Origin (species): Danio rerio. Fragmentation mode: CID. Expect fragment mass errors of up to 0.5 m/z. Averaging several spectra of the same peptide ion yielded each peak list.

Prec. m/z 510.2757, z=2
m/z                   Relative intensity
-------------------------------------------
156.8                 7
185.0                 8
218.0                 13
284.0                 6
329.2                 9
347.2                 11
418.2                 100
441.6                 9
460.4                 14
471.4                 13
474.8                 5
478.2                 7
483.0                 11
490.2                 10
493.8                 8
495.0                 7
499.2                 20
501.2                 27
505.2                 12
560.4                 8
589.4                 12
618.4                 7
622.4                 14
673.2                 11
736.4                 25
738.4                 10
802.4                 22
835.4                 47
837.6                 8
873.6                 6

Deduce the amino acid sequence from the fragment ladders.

Precursor at m/z 510.2757 and 2+, hence neutral mass 1018.537 Da.

The y series goes from the C-terminus, and its starting value is water plus a proton (19.018):
y2 218.0: +199.0 = a gap consistent with A + K/Q
y3 347.2: +129.2 = E
y4 460.4: +113.2 = L/I
y5 589.4: +129.0 = E
y6 736.4: +147.0 = tentatively F, or M(+15.99)
y7 835.4: +99.0 = V
What remains between the final y ion and the whole peptide (MH+)? 184.1 = a gap consistent with A + L/I, or P + S

b fragments, read from the N-terminus, starting with one proton (1.007):
b2 185.0: +184.0 = a gap consistent with A + L/I, or P + S
b3 284.0: +99.0 = V
b5 560.4: +276.4 = a gap consistent with E + F, or E + M(+15.99), or L/I + Y
b6 673.2: +112.8 = L/I
b7 802.4: +129.2 = E
b8 873.6: +71.2 = A
Gap between the last b ion and the whole peptide (MH+, less water): 127.9 = K/Q

Result: [184.0 Da]V[147.0 Da]ELEA(K/Q), incomplete where a mass is shown. Mass does not tell L from I, so L stands for either.

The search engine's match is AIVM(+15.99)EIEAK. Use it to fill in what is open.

- AI: calculated 184.121, observed 184.0
- M(+15.99): calculated 147.035, observed 147.0
Total: 1018.537 Da calculated, 1018.537 Da from the precursor.

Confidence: 99%
Identified fragments: b2 (185.0) | y2 (218.0) | b3 (284.0) | y3-H2O (329.2) | y3 (347.2) | y7 2+ (418.2) | y4 (460.4) | y8 2+ (474.8) | p-H2O 2+ (501.2) | b5 (560.4) | y5 (589.4) | b6 (673.2) | y6 (736.4) | b7 (802.4) | y7 (835.4) | b8 (873.6)